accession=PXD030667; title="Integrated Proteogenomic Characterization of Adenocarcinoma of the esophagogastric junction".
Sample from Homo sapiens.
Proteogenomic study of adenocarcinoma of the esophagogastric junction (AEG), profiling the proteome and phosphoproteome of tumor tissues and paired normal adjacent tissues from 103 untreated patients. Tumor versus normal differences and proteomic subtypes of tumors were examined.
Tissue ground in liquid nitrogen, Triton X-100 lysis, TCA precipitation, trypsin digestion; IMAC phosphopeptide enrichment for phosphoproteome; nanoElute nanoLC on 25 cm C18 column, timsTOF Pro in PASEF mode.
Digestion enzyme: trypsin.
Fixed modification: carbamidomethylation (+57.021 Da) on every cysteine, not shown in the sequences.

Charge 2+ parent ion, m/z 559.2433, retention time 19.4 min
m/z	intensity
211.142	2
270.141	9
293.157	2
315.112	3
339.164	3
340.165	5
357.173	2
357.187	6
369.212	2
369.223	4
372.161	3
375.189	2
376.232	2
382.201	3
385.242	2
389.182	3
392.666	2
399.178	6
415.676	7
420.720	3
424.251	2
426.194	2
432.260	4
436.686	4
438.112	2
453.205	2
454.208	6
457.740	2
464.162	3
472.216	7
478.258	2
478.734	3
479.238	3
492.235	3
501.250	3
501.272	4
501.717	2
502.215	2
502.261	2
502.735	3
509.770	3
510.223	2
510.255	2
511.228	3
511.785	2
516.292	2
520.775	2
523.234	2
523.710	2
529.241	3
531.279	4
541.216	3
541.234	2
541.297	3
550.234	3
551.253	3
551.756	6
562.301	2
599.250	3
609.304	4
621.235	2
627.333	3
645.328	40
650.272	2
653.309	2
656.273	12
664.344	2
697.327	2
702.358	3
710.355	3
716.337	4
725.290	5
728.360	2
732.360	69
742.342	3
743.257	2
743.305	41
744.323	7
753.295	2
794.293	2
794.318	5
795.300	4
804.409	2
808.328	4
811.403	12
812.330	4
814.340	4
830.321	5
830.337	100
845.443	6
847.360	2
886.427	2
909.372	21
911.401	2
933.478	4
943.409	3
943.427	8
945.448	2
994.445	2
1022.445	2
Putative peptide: SSISSGS[Phospho]GSLR - 80%; alternatively SSISSGSGS[Phospho]LR - 15%
Positional isomers that this scan does not fully resolve.
From protein: Disks large homolog 1 (DLG1, Q12959); Residues: 567-577; Organism: Homo sapiens; Neutral mass: 1116.472 Da
Fragment assignments, assuming the first: b3-H2O (270.14), b4-H2O (357.17), y7^2+ (372.16), b4 (375.19), y8^2+ (415.68), y4 (432.26), y9^2+ (472.22), y5-H3PO4 (501.27), parent-H3PO4^2+ (510.26), parent-H2O^2+ (550.23), y5 (599.25), y7-H3PO4 (645.33), y6 (656.27), y7-H2O (725.29), y8-H3PO4 (732.36), b8 (743.26), y7 (743.31), y8-H2O (812.33), y8 (830.34), y9-H3PO4 (845.44), y9 (943.43)